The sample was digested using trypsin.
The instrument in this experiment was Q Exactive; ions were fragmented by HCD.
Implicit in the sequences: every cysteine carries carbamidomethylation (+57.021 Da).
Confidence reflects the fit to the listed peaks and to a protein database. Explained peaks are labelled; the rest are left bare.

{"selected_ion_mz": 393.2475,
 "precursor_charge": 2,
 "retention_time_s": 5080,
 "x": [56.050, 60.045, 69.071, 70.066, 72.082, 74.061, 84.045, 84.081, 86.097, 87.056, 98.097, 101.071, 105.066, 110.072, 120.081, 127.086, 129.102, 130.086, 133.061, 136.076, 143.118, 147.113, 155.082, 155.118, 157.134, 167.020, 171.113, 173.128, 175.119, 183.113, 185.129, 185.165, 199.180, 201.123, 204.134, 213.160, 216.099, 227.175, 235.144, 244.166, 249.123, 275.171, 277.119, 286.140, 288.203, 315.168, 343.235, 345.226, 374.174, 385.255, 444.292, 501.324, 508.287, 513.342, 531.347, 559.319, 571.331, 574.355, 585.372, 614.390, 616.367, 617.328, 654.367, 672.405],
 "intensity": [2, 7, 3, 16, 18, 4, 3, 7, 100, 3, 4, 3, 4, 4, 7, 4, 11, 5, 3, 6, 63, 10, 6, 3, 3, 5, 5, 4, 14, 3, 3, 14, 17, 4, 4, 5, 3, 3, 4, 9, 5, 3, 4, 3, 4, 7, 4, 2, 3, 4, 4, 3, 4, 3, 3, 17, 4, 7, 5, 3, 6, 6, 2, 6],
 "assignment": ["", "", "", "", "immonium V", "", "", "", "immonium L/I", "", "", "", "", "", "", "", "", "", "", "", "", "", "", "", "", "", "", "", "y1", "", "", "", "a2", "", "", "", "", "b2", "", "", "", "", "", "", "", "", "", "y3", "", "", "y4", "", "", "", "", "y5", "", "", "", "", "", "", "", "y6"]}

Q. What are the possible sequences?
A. LIDVVAR
Certainty: 85%
Lower-ranked matches: LLVGDLR (prob. 10%)

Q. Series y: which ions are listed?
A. y1, y3, y4, y5 and y6.

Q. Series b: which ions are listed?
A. b2.

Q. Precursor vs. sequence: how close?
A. Error in ppm: -0.3 (calculated m/z 393.2476).